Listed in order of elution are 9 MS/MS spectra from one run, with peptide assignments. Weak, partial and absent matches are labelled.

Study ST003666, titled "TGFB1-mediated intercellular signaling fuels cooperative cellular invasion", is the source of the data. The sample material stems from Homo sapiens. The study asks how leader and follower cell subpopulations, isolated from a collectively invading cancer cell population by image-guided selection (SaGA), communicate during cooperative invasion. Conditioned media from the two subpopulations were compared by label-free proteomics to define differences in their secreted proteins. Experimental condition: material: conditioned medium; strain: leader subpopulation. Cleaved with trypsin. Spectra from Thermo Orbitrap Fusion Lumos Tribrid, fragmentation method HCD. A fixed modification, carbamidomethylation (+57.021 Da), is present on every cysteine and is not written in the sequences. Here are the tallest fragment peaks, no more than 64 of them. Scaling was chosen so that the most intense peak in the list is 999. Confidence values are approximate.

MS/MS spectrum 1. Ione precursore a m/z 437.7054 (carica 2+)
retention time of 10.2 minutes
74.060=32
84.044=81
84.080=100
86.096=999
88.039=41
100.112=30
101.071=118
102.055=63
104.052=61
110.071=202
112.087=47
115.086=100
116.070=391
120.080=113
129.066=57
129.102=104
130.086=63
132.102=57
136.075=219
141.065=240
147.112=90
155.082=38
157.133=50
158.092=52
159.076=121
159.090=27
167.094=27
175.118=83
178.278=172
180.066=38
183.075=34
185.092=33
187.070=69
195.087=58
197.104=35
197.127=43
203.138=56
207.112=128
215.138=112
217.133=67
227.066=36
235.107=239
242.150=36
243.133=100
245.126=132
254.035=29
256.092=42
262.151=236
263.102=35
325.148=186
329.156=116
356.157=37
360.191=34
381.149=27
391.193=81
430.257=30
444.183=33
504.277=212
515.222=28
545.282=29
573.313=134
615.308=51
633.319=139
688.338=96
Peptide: ADDGRPFP
Conf.: long shot
Assigned peaks: 116.07: y1+, 360.19: y3+, 573.31: y5+, 688.34: y6+, 187.07: b2+, 515.22: b5+, 245.13: y2-H2O+, 159.08: a2+, 88.04: Imm-D, 112.09: Imm-R-NH3, 120.08: Imm-F

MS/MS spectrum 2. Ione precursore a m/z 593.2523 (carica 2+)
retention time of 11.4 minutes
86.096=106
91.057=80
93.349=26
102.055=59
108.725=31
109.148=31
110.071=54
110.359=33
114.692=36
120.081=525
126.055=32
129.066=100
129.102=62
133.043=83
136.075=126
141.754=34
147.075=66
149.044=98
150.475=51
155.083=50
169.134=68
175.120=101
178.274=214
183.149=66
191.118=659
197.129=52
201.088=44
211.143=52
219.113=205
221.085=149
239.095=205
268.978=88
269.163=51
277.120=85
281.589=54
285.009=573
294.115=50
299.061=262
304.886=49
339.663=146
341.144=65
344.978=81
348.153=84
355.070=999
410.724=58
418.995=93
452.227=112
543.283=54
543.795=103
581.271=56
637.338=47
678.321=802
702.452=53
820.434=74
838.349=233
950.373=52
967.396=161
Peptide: AFECPENYR
Conf.: near certain
Formula: C51H72N14O17S; Precursor mass error: -1.7 ppm; Backbone bonds with an ion: 6 of 8; Species: Homo sapiens; Order not shown by the fragments: A1-F2, N7-Y8
Assigned peaks: 175.12: y1+, 452.23: y3+, 581.27: y4+, 678.32: y5+, 339.66: y5++, 838.35: y6+, 967.40: y7+, 219.11: b2+, 348.15: b3+, 950.37: y7-NH3+, 191.12: a2+, 277.12: internal-FE, 341.14: internal-PEN, 102.06: Imm-E, 120.08: Imm-F, 133.04: Imm-C(cam), 136.08: Imm-Y

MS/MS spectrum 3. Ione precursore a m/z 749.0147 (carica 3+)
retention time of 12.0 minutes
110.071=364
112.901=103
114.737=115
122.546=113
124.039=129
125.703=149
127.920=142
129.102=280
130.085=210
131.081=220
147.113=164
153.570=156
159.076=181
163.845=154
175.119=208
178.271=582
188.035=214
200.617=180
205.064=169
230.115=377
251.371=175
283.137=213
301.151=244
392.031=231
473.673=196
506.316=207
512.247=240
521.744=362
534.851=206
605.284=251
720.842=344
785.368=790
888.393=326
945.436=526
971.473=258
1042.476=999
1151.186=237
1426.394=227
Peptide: SAAAASAAAASAASGSPGPGEGSAGGEK
Conf.: very likely
Formula: C89H145N29O39; Precursor mass error: -1.4 ppm; Backbone bonds with an ion: 8 of 27; Species: Homo sapiens; Order not shown by the fragments: S1-A2, A5-S16, P19-E21, G22-E27
Assigned peaks: 147.11: y1+, 605.28: y7+, 888.39: y10+, 945.44: y11+, 1042.48: y12+, 521.74: y12++, 159.08: b2+, 230.12: b3+, 301.15: b4+, 129.10: y1-H2O+, 130.09: y1-NH3+, 283.14: b4-H2O+, 512.25: b7-H2O+, 131.08: a2+

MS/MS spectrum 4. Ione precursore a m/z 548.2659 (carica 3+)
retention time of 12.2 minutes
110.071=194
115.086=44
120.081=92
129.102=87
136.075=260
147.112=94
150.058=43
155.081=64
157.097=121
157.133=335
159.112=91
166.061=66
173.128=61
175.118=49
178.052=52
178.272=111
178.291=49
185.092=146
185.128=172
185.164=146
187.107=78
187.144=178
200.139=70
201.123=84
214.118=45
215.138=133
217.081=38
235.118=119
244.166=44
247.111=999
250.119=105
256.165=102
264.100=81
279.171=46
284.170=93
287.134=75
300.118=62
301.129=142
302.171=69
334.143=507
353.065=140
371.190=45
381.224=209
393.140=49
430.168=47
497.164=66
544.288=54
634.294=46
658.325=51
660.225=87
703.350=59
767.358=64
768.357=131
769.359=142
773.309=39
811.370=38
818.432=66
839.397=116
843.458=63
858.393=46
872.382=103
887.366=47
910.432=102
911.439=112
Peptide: VIYHEDDINYPHK
Conf.: very likely
Formula: C75H107N19O23; Precursor mass error: -1.7 ppm; Backbone bonds with an ion: 7 of 12; Species: Homo sapiens; Order not shown by the fragments: V1-Y3, H4-D7
Assigned peaks: 147.11: y1+, 284.17: y2+, 381.22: y3+, 544.29: y4+, 658.33: y5+, 634.29: y10++, 872.38: b7+, 129.10: y1-H2O+, 185.16: a2+, 110.07: Imm-H, 136.08: Imm-Y

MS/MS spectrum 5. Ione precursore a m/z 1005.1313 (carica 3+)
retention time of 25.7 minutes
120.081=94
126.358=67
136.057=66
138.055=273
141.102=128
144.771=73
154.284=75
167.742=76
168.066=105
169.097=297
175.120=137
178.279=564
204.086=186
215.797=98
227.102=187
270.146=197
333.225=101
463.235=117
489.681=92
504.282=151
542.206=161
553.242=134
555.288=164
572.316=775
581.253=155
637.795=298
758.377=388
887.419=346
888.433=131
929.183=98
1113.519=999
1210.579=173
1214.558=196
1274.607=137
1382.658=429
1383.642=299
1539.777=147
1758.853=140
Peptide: IGPM(ox)RPEQFSDEVEPATPEEGEPATQR
Conf.: likely
Runners-up: IGP(ox)MRPEQFSDEVEPATPEEGEPATQR (long shot); IGPMRP(ox)EQFSDEVEPATPEEGEPATQR (long shot)
The site of the modification is ambiguous.
Assigned peaks (best match): 175.12: y1+, 572.32: y5+, 758.38: y7+, 887.42: y8+, 1113.52: y10+, 1214.56: y11+, 1382.66: y13+, 463.24: b8++, 1274.61: b11+, 637.80: b11++, 555.29: y5-NH3+, 141.10: internal-PA-CO, 169.10: internal-PA, 227.10: internal-PE, 270.15: internal-PAT, 120.08: Imm-F

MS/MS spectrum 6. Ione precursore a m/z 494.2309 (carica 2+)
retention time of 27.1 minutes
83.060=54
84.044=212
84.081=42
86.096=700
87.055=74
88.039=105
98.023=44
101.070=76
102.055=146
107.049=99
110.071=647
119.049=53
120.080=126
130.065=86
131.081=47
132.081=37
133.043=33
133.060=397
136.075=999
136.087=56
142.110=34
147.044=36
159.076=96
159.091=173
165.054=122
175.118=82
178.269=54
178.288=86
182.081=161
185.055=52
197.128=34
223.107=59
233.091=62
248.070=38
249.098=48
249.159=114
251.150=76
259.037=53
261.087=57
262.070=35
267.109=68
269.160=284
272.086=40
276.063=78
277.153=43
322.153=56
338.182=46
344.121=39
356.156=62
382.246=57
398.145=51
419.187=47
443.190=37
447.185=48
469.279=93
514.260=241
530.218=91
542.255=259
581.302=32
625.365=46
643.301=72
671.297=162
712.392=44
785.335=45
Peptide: DCSGVSLHL
Conf.: likely
Assigned peaks: 269.16: y2+, 382.25: y3+, 469.28: y4+, 625.37: y6+, 712.39: y7+, 276.06: b2+, 251.15: y2-H2O+, 88.04: a1+, 248.07: a2+, 338.18: internal-SLH, 86.10: Imm-L/I, 110.07: Imm-H, 133.04: Imm-C(cam)

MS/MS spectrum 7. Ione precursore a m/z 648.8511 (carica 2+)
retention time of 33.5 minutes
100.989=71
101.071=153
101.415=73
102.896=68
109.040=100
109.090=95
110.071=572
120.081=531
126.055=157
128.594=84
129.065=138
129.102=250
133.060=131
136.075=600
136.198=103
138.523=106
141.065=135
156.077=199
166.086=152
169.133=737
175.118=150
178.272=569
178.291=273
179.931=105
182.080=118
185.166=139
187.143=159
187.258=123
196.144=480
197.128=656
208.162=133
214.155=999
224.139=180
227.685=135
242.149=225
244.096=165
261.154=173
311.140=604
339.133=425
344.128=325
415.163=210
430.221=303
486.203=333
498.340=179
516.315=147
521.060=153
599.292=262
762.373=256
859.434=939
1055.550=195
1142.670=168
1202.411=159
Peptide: QLPVPMDAALNK
Conf.: likely
Assigned peaks: 261.15: y2+, 516.32: y5+, 762.37: y7+, 859.43: y8+, 430.22: y8++, 1055.55: y10+, 242.15: b2+, 129.10: y1-H2O+, 224.14: b2-H2O+, 101.07: a1+, 214.16: a2+, 344.13: internal-PMD, 415.16: internal-PMDA, 486.20: internal-PMDAA

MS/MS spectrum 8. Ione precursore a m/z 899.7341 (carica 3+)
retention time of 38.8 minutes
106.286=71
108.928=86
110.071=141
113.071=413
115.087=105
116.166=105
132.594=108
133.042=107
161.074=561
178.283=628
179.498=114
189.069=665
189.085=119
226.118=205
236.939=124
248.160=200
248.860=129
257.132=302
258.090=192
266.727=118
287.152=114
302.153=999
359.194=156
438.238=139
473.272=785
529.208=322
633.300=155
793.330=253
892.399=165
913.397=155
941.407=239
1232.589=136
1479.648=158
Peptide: GMLLPCGVDQFHGTEYVCCPQTK
Conf.: very likely
Formula: C115H177N31O36S4; Precursor mass error: -1.9 ppm; Backbone bonds with an ion: 7 of 22; Species: Homo sapiens; Order not shown by the fragments: G1-M2, L4-Y16, P20-Q21, T22-K23
Assigned peaks: 248.16: y2+, 473.27: y4+, 633.30: y5+, 793.33: y6+, 892.40: y7+, 189.07: b2+, 302.15: b3+, 359.19: y3-NH3+, 161.07: a2+, 226.12: internal-PQ, 258.09: internal-PC, 529.21: internal-PCGVD, 110.07: Imm-H, 133.04: Imm-C(cam)

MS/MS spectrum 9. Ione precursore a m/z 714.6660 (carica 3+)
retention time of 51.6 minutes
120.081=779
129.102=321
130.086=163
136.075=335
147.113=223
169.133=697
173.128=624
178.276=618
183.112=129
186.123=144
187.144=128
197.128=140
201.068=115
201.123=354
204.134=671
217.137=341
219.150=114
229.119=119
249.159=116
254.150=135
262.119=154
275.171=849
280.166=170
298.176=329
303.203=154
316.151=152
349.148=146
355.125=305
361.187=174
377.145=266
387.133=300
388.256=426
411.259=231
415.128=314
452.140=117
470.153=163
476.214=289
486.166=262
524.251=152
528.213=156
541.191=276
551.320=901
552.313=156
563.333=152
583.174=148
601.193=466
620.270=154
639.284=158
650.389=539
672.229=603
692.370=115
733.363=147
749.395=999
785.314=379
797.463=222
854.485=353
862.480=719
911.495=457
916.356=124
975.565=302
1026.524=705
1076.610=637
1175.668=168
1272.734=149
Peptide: IMN(-nh3)GEADAMSLDGGFVYIAGK
Conf.: likely
Assigned peaks: 147.11: y1+, 204.13: y2+, 275.17: y3+, 388.26: y4+, 551.32: y5+, 650.39: y6+, 797.46: y7+, 854.49: y8+, 911.50: y9+, 1026.52: y10+, 528.21: b5+, 785.31: b8+, 916.36: b9+, 129.10: y1-H2O+, 130.09: y1-NH3+, 186.12: y2-H2O+, 217.14: a2+, 262.12: internal-GGF, 316.15: internal-SLD, 355.13: internal-N(-nh3)GEA, 361.19: internal-GGFV, 377.15: internal-DGGF, 415.13: internal-MN(-nh3)GE, 120.08: Imm-F, 136.08: Imm-Y